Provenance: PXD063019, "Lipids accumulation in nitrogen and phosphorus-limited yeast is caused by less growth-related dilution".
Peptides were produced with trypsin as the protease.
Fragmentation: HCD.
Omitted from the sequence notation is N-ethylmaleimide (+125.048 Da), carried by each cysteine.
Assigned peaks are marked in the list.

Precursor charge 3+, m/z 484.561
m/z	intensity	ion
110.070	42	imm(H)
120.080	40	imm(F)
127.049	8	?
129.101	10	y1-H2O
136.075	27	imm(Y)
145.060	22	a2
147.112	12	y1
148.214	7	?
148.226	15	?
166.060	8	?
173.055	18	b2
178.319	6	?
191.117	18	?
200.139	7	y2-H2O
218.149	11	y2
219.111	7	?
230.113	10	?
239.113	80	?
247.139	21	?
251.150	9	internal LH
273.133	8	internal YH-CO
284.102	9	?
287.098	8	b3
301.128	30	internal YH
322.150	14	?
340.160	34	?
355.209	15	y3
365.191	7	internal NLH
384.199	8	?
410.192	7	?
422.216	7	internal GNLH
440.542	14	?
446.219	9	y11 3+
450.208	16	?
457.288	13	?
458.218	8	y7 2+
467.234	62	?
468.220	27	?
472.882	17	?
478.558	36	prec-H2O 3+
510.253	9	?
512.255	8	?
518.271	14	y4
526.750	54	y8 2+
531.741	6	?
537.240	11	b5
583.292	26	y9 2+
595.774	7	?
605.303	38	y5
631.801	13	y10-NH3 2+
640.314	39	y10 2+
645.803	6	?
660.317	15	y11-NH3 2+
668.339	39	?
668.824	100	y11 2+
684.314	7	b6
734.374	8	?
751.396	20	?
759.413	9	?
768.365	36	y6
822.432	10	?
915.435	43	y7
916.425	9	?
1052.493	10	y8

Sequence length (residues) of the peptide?
Residue count: 12.

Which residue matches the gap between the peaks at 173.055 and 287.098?
The step is 114.043; asparagine (N) has residue mass 114.043 and matches it.

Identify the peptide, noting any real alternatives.
N[+0.9840]GNLHFYSYHAK (99%)